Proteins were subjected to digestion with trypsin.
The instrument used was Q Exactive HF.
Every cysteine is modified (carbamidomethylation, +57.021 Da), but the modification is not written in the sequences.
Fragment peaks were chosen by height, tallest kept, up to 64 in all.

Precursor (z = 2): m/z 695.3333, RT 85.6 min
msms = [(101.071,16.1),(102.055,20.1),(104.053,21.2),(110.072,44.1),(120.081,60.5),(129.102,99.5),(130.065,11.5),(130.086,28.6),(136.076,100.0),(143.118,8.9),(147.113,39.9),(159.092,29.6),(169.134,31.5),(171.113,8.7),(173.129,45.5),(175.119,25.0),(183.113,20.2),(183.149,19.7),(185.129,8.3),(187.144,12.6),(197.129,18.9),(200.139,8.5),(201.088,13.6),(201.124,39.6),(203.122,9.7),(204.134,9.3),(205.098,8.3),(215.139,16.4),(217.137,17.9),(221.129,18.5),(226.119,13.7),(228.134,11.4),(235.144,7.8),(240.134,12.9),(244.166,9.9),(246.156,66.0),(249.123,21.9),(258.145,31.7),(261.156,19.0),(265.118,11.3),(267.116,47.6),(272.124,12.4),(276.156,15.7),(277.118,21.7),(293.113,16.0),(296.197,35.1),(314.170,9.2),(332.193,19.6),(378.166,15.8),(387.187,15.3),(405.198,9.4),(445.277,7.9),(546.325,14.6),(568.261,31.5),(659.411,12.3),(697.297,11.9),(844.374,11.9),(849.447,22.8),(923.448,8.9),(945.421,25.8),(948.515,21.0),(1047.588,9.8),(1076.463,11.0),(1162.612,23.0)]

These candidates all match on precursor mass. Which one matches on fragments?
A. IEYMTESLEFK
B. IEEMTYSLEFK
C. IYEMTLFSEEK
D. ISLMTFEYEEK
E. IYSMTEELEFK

The answer is D. How many b and y ions match? 1 for A, 1 for B, 3 for C, 9 for D and 1 for E.

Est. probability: 0.99
Peak annotations: 136.076 is imm. Y; 129.102 is y1-H2O; 120.081 is imm. F; 173.129 is a2; 147.113 is y1; 201.124 is b2; 296.197 is b3-H2O; 258.145 is y2-H2O; 568.261 is y4; 130.086 is y1-NH3; 945.421 is y7; 104.053 is imm. M; 183.113 is b2-H2O; 102.055 is imm. E; 378.166 is internal TFE; 276.156 is y2; 387.187 is y3-H2O; 844.374 is y6; 697.297 is y5; 1076.463 is y8; 405.198 is y3
Likely co-fragmented peptide: KVDVVFELVDAR (2+, m/z 695.39): 175.119 is y1; 246.156 is y2; 849.447 is y7; 948.515 is y8; 1047.588 is y9; 1162.612 is y10